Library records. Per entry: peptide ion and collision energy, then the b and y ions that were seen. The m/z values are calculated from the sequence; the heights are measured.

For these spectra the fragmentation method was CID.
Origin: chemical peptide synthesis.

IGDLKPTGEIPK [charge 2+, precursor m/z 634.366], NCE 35
244.166 = 21 <y2>
286.140 = 21 <b3>
322.684 = 1 <y6(2+)>
357.250 = 7 <y3>
363.213 = 1 <b7(2+)>
371.211 = 25 <y7(2+)>
399.224 = 11 <b4>
435.258 = 1 <y8(2+)>
456.245 = 1 <b9(2+)>
486.292 = 1 <y4>
491.800 = 19 <y9(2+)>
527.319 = 13 <b5>
543.314 = 5 <y5>
549.314 = 8 <y10(2+)>
561.314 = 3 <b11(2+)>
577.824 = 19 <y11(2+)>
624.372 = 3 <b6>
644.361 = 2 <y6>
725.419 = 1 <b7>
741.414 = 100 <y7>
782.441 = 2 <b8>
869.509 = 16 <y8>
911.483 = 13 <b9>
982.593 = 3 <y9>
1024.567 = 51 <b10>
1097.620 = 1 <y10>
1121.620 = 1 <b11>
1154.642 = 2 <y11>

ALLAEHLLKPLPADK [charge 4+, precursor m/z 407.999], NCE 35
147.113 = 2 <y1>
167.092 = 1 <y3(2+)>
185.128 = 100 <b2>
215.618 = 56 <y4(2+)>
256.825 = 1 <y7(3+)>
262.140 = 1 <y2>
272.160 = 1 <y5(2+)>
294.520 = 1 <y8(3+)>
298.213 = 10 <b3>
318.179 = 1 <b6(2+)>
320.687 = 12 <y6(2+)>
330.543 = 1 <b9(3+)>
332.215 = 1 <y9(3+)>
333.177 = 2 <y3>
369.250 = 2 <b4>
377.901 = 4 <y10(3+)>
384.734 = 3 <y7(2+)>
400.589 = 1 <b11(3+)>
430.230 = 9 <y4>
431.263 = 2 <b8(2+)>
432.939 = 2 <b12(3+)>
456.618 = 1 <b13(3+)>
494.961 = 4 <b14(3+)>
495.311 = 4 <b9(2+)>
497.818 = 5 <y9(2+)>
498.292 = 5 <b5>
543.837 = 4 <b10(2+)>
566.348 = 4 <y10(2+)>
600.379 = 3 <b11(2+)>
630.869 = 18 <y11(2+)>
635.351 = 1 <b6>
640.366 = 14 <y6>
666.388 = 24 <y12(2+)>
684.424 = 1 <b13(2+)>
722.930 = 1 <y13(2+)>
748.435 = 1 <b7>
768.461 = 1 <y7>
861.519 = 1 <b8>
881.545 = 1 <y8>
989.614 = 1 <b9>
994.630 = 1 <y9>

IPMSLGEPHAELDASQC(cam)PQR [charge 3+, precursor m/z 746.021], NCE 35
211.144 = 1 <b2>
280.634 = 2 <y4(2+)>
303.178 = 1 <y2>
342.185 = 5 <b3>
344.663 = 2 <y5(2+)>
388.179 = 4 <y6(2+)>
400.230 = 28 <y3>
429.217 = 9 <b4>
481.211 = 3 <y8(2+)>
481.742 = 12 <b9(2+)>
517.260 = 14 <b10(2+)>
542.301 = 14 <b5>
560.261 = 43 <y4>
581.782 = 42 <b11(2+)>
599.322 = 13 <b6>
602.275 = 2 <y10(2+)>
638.324 = 27 <b12(2+)>
688.320 = 17 <y5>
695.837 = 33 <b13(2+)>
706.323 = 10 <y12(2+)>
728.365 = 100 <b7>
731.356 = 30 <b14(2+)>
754.849 = 49 <y13(2+)>
774.872 = 6 <b15(2+)>
775.352 = 39 <y6>
819.370 = 9 <y14(2+)>
825.417 = 6 <b8>
838.901 = 12 <b16(2+)>
846.389 = 34 <y7>
847.881 = 51 <y15(2+)>
904.423 = 25 <y16(2+)>
918.916 = 22 <b17(2+)>
947.939 = 85 <y17(2+)>
961.416 = 40 <y8>
962.476 = 20 <b9>
967.443 = 5 <b18(2+)>
1031.472 = 10 <b19(2+)>
1033.514 = 11 <b10>
1061.986 = 20 <y19(2+)>
1074.500 = 21 <y9>
1162.556 = 3 <b11>
1203.542 = 14 <y10>
1274.579 = 15 <y11>
1275.640 = 9 <b12>
1390.667 = 2 <b13>
1411.638 = 1 <y12>
1461.704 = 1 <b14>
1508.691 = 2 <y13>
1676.795 = 1 <b16>

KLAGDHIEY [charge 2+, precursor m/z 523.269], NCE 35
182.081 = 4 <y1>
185.626 = 1 <b4(2+)>
242.186 = 2 <b2>
243.140 = 5 <b5(2+)>
281.137 = 1 <y4(2+)>
311.124 = 3 <y2>
311.669 = 5 <b6(2+)>
313.223 = 1 <b3>
367.161 = 1 <y6(2+)>
368.211 = 11 <b7(2+)>
370.245 = 1 <b4>
402.680 = 1 <y7(2+)>
424.208 = 26 <y3>
432.732 = 100 <b8(2+)>
459.222 = 1 <y8(2+)>
485.272 = 4 <b5>
561.267 = 4 <y4>
622.331 = 21 <b6>
676.294 = 1 <y5>
733.315 = 4 <y6>
735.415 = 40 <b7>
804.352 = 17 <y7>
864.457 = 8 <b8>
917.436 = 17 <y8>

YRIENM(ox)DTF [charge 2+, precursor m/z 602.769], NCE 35
267.134 = 4 <y2>
320.172 = 6 <b2>
338.674 = 1 <b5(2+)>
382.161 = 2 <y3>
412.192 = 1 <b6(2+)>
433.256 = 2 <b3>
469.705 = 3 <b7(2+)>
520.229 = 100 <b8(2+)>
529.196 = 3 <y4>
562.298 = 16 <b4>
643.239 = 6 <y5>
676.341 = 5 <b5>
772.282 = 1 <y6>
823.377 = 9 <b6>
885.366 = 6 <y7>
938.404 = 10 <b7>
1039.451 = 19 <b8>
1041.467 = 1 <y8>

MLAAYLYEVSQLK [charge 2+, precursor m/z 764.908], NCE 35
245.132 = 7 <b2>
260.197 = 14 <y2>
316.169 = 21 <b3>
352.203 = 1 <y6(2+)>
387.206 = 16 <b4>
388.255 = 26 <y3>
475.287 = 91 <y4>
490.277 = 3 <y8(2+)>
550.269 = 40 <b5>
571.808 = 2 <y9(2+)>
574.356 = 29 <y5>
607.327 = 4 <y10(2+)>
642.845 = 12 <y11(2+)>
663.353 = 74 <b6>
699.387 = 5 <y12(2+)>
703.398 = 42 <y6>
826.417 = 29 <b7>
866.462 = 100 <y7>
955.459 = 31 <b8>
979.546 = 73 <y8>
1054.528 = 85 <b9>
1141.560 = 55 <b10>
1142.609 = 75 <y9>
1213.646 = 23 <y10>
1269.618 = 21 <b11>
1284.683 = 36 <y11>
1382.702 = 36 <b12>
1397.767 = 2 <y12>

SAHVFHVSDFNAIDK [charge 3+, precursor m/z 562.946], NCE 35
159.076 = 1 <b2>
188.116 = 1 <y3(2+)>
198.106 = 1 <b4(2+)>
262.140 = 9 <y2>
280.656 = 1 <y5(2+)>
296.135 = 15 <b3>
340.169 = 49 <b6(2+)>
354.190 = 8 <y6(2+)>
389.703 = 41 <b7(2+)>
395.204 = 10 <b4>
411.703 = 10 <y7(2+)>
433.219 = 17 <b8(2+)>
446.261 = 4 <y4>
455.219 = 2 <y8(2+)>
490.733 = 21 <b9(2+)>
504.753 = 34 <y9(2+)>
542.272 = 12 <b5>
560.304 = 1 <y5>
564.267 = 1 <b10(2+)>
573.283 = 12 <y10(2+)>
621.289 = 10 <b11(2+)>
646.817 = 25 <y11(2+)>
656.807 = 33 <b12(2+)>
679.331 = 52 <b6>
696.351 = 49 <y12(2+)>
707.372 = 22 <y6>
713.349 = 7 <b13(2+)>
764.881 = 43 <y13(2+)>
770.863 = 14 <b14(2+)>
778.399 = 3 <b7>
822.399 = 29 <y7>
865.432 = 1 <b8>
909.431 = 100 <y8>
980.458 = 1 <b9>
1008.500 = 16 <y9>
1127.527 = 1 <b10>
1145.559 = 1 <y10>
1241.570 = 1 <b11>
1292.627 = 2 <y11>
1312.607 = 1 <b12>
1391.695 = 1 <y12>

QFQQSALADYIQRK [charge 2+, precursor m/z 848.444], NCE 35
276.134 = 2 <b2>
303.214 = 7 <y2>
404.193 = 6 <b3>
431.272 = 12 <y3>
447.246 = 1 <y7(2+)>
532.251 = 2 <b4>
539.306 = 2 <y9(2+)>
544.357 = 11 <y4>
582.822 = 5 <y10(2+)>
619.283 = 2 <b5>
646.852 = 3 <y11(2+)>
690.321 = 8 <b6>
707.420 = 100 <y5>
775.392 = 29 <b13(2+)>
784.415 = 24 <y13(2+)>
803.405 = 10 <b7>
822.447 = 40 <y6>
874.442 = 7 <b8>
893.484 = 53 <y7>
989.469 = 26 <b9>
1006.568 = 35 <y8>
1077.605 = 29 <y9>
1152.532 = 5 <b10>
1164.637 = 30 <y10>
1265.616 = 4 <b11>
1292.696 = 19 <y11>
1393.675 = 1 <b12>
1420.754 = 8 <y12>
1549.776 = 2 <b13>
1567.823 = 1 <y13>

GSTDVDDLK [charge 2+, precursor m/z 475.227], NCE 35
145.061 = 7 <b2>
147.113 = 7 <y1>
245.629 = 2 <y4(2+)>
246.108 = 3 <b3>
260.197 = 39 <y2>
295.163 = 1 <y5(2+)>
361.135 = 13 <b4>
375.224 = 12 <y3>
403.201 = 89 <y7(2+)>
446.717 = 4 <y8(2+)>
460.204 = 41 <b5>
490.251 = 47 <y4>
575.231 = 10 <b6>
589.319 = 33 <y5>
690.258 = 100 <b7>
704.346 = 48 <y6>
803.342 = 12 <b8>
805.394 = 63 <y7>
892.426 = 1 <y8>

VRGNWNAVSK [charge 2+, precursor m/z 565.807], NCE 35
234.145 = 35 <y2>
256.177 = 4 <b2>
259.650 = 1 <y5(2+)>
307.164 = 1 <b5(2+)>
313.198 = 1 <b3>
333.213 = 11 <y3>
352.690 = 1 <y6(2+)>
364.185 = 4 <b6(2+)>
399.704 = 16 <b7(2+)>
404.250 = 7 <y4>
427.241 = 11 <b4>
438.222 = 1 <y8(2+)>
449.238 = 3 <b8(2+)>
492.754 = 7 <b9(2+)>
516.273 = 3 <y9(2+)>
518.293 = 5 <y5>
613.320 = 7 <b5>
704.373 = 2 <y6>
727.363 = 16 <b6>
798.401 = 53 <b7>
818.416 = 1 <y7>
875.437 = 14 <y8>
897.469 = 100 <b8>
984.501 = 28 <b9>
1031.538 = 1 <y9>

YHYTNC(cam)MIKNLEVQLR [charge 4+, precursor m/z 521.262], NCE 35
175.119 = 6 <y1>
208.634 = 1 <y3(2+)>
258.169 = 9 <y4(2+)>
283.124 = 1 <b4(2+)>
288.203 = 9 <y2>
301.130 = 2 <b2>
322.690 = 3 <y5(2+)>
340.145 = 3 <b5(2+)>
371.564 = 1 <y9(3+)>
379.232 = 2 <y6(2+)>
404.516 = 1 <b9(3+)>
415.245 = 4 <y10(3+)>
416.262 = 38 <y3>
420.161 = 15 <b6(2+)>
436.253 = 4 <y7(2+)>
442.530 = 4 <b10(3+)>
464.193 = 4 <b3>
468.588 = 14 <y11(3+)>
480.225 = 8 <b11(3+)>
485.681 = 24 <b7(2+)>
506.602 = 10 <y12(3+)>
515.330 = 100 <y4>
540.285 = 2 <y13(3+)>
542.223 = 11 <b8(2+)>
556.843 = 41 <y9(2+)>
565.241 = 2 <b4>
594.639 = 4 <y14(3+)>
622.363 = 28 <y10(2+)>
636.643 = 4 <b15(3+)>
640.326 = 3 <y15(3+)>
644.373 = 10 <y5>
663.292 = 23 <b10(2+)>
679.283 = 5 <b5>
702.379 = 8 <y11(2+)>
719.834 = 40 <b11(2+)>
757.457 = 2 <y6>
759.400 = 1 <y12(2+)>
784.355 = 67 <b12(2+)>
809.924 = 1 <y13(2+)>
833.889 = 3 <b13(2+)>
839.314 = 5 <b6>
871.500 = 1 <y7>
897.919 = 2 <b14(2+)>
954.461 = 1 <b15(2+)>
970.355 = 1 <b7>
1083.439 = 1 <b8>
1211.534 = 1 <b9>

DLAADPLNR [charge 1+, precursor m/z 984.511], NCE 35
289.162 = 1 <y2>
371.193 = 1 <b4>
402.246 = 1 <y3>
486.219 = 1 <b5>
499.299 = 100 <y4>
583.272 = 1 <b6>
614.326 = 1 <y5>
685.363 = 1 <y6>
696.356 = 1 <b7>
756.400 = 1 <y7>
810.399 = 1 <b8>
869.484 = 25 <y8>

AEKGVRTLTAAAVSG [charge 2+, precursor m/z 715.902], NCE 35
201.087 = 1 <b2>
262.140 = 1 <y3>
329.182 = 1 <b3>
333.177 = 1 <y4>
386.203 = 1 <b4>
404.214 = 1 <y5>
428.256 = 1 <b8(2+)>
475.251 = 1 <y6>
478.780 = 1 <b9(2+)>
485.272 = 5 <b5>
514.298 = 3 <b10(2+)>
523.304 = 1 <y11(2+)>
549.817 = 6 <b11(2+)>
576.299 = 7 <y7>
585.336 = 50 <b12(2+)>
615.862 = 5 <y13(2+)>
634.870 = 100 <b13(2+)>
641.373 = 8 <b6>
678.386 = 45 <b14(2+)>
689.383 = 1 <y8>
742.421 = 1 <b7>
790.430 = 1 <y9>
855.505 = 5 <b8>
946.532 = 1 <y10>
956.552 = 3 <b9>
1027.589 = 6 <b10>
1045.600 = 1 <y11>
1098.627 = 7 <b11>
1102.621 = 2 <y12>
1169.664 = 6 <b12>
1230.716 = 1 <y13>
1268.732 = 1 <b13>